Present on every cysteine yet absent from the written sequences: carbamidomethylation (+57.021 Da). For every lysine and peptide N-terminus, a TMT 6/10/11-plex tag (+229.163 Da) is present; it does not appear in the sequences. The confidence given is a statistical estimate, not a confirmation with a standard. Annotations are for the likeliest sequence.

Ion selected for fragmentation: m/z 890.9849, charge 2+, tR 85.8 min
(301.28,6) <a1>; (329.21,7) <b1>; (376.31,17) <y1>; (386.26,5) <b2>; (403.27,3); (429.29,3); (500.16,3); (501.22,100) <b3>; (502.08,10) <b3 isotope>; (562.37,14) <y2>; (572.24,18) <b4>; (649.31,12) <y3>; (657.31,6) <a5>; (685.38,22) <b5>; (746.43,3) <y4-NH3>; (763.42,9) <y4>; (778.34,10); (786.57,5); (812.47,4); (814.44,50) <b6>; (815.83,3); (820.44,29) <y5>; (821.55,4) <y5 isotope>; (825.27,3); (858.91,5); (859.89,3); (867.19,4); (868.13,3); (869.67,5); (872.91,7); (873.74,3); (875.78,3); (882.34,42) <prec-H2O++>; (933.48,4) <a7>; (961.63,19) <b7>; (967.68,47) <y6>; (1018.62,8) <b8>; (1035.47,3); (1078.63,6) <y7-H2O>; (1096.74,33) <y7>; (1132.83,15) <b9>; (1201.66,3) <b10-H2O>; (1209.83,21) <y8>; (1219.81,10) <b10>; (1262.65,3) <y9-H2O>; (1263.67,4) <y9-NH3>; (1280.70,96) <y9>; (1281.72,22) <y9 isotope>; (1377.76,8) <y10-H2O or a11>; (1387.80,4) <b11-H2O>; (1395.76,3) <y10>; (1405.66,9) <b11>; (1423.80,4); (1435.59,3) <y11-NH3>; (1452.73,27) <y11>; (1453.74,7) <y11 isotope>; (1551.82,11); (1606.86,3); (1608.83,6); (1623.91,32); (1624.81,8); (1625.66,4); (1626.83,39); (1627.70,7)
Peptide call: VGDALEFGNSWK (prob. 99%)
Modifications: only the fixed ones | Molecular formula: C76[13C]8H127N17[15N]2O23 | Calculated monoisotopic mass: 1779.9561 Da | Precursor error: -0.5 ppm | Cleavages seen: 11 of 11 | Measured neutral mass: 1779.955 Da

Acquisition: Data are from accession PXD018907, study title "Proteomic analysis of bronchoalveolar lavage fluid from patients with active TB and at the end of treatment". Derived from Homo sapiens. Sample conditions: material: bronchoalveolar lavage fluid supernatant; mixed groups: active TB pretreatment and end of treatment in one TMT set; extract: albumin and IgG depleted, C18 StageTip fractionated peptides; fraction: fraction 6. Digested with trypsin. Acquisition: CID on Orbitrap Fusion Lumos. Low-resolution MS/MS; allow 0.5 m/z on fragment masses.